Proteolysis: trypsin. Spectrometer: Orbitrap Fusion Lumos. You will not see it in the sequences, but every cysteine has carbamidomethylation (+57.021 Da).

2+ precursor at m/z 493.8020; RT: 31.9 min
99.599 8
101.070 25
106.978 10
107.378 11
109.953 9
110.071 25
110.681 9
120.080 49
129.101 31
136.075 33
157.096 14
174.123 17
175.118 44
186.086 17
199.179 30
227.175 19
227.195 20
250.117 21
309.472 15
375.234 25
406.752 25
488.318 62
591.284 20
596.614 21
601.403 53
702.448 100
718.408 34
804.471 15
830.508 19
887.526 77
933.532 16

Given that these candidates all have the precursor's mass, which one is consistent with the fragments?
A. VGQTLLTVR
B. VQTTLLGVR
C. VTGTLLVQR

Option: A; peptide: VGQTLLTVR.

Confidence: 99%
Peaks accounted for:
- 175.118: y(1)
- 375.234: y(3)
- 488.318: y(4)
- 601.403: y(5)
- 702.448: y(6)
- 830.508: y(7)
- 887.526: y(8)
- 157.096: b(2)
- 406.752: y(7)-H2O++
- 129.101: a(2)
- 186.086: int. GQ
- 199.179: int. LL-CO
- 227.175: int. LL
- 101.070: immonium Q